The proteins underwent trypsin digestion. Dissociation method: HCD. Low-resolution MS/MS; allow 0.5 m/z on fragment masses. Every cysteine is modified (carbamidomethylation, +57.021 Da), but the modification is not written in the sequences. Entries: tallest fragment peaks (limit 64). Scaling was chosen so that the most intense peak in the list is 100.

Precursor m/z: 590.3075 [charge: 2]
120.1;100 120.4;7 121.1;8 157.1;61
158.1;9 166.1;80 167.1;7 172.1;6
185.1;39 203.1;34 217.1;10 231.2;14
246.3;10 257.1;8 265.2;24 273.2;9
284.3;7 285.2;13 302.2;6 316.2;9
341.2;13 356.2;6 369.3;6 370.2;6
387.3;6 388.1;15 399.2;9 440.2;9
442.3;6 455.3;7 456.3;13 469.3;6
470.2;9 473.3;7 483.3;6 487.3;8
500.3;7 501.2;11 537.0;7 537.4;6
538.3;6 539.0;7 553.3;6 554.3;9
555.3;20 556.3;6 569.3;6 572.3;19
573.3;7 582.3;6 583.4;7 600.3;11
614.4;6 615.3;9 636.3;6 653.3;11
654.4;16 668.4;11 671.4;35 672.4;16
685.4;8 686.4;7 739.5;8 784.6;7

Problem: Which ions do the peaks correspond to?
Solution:
m/z 120.1: immonium F
m/z 166.1: y1
m/z 157.1: a2
m/z 185.1: b2
m/z 671.4: b7
m/z 265.2: y2
m/z 654.4: b7-17
m/z 672.4: b7 iso1
m/z 653.3: b7-18
m/z 399.2: b4
m/z 284.3: b3
m/z 500.3: b5
m/z 784.6: b8
m/z 614.4: b6

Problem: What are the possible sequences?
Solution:
1. AIVDTNGIMVF: firm